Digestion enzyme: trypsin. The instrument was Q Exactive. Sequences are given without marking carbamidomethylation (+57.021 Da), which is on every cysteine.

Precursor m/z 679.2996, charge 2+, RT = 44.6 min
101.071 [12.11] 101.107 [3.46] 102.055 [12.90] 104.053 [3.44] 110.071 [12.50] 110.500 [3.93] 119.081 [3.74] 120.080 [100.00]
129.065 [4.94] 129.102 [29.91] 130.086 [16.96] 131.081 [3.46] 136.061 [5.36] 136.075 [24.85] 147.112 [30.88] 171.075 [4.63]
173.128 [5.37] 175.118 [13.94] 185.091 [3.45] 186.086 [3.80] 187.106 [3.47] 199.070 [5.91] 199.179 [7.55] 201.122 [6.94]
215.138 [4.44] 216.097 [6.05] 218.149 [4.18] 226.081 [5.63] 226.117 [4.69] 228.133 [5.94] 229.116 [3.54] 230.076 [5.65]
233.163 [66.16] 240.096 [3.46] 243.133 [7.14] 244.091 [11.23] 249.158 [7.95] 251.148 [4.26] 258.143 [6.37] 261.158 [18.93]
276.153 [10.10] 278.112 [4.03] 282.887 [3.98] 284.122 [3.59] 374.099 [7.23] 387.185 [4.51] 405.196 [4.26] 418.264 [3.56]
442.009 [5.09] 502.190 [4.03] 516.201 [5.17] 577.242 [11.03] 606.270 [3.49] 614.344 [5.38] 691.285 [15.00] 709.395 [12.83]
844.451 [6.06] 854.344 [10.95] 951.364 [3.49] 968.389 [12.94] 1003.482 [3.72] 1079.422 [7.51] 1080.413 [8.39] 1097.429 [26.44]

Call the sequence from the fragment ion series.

The precursor at m/z 679.2996, charge 2+, has a neutral mass of 1356.585 Da.

y ladder, starting at 19.018 for water plus a proton, read from the C-terminus:
y1 147.112: +128.094 = K
y2 276.153: +129.041 = E
y3 405.196: +129.043 = E
y5 577.242: +172.046 = a gap consistent with D + G
y6 691.285: +114.043 = N
y7 854.344: +163.059 = Y
y8 968.389: +114.045 = N
y9 1097.429: +129.040 = E
Interval from the last y ion to the full peptide (MH+): 260.16 = a gap consistent with F + L/I

Sequence with mass gaps: <260.16>ENYN<172.046>EEK.

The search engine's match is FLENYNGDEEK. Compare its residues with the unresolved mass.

260.16 = FL (calculated 260.152)
172.046 = GD (calculated 172.048)
Total: 1356.583 Da calculated, 1356.585 Da from the precursor.

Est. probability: 99%
Peak assignments: 101.107: K immonium; 102.055: E immonium; 120.080: F immonium; 129.102: y1-H2O; 130.086: y1-NH3; 136.075: Y immonium; 147.112: y1; 215.138: LE-CO internal; 216.097: EN-CO internal; 226.081: EN-H2O internal; 233.163: a2; 243.133: LE internal; 244.091: EN internal; 258.143: y2-H2O; 261.158: b2; 276.153: y2; 278.112: NY internal; 387.185: y3-H2O; 405.196: y3; 577.242: y5; 691.285: y6; 854.344: y7; 951.364: y8-NH3; 968.389: y8; 1079.422: y9-H2O; 1080.413: y9-NH3; 1097.429: y9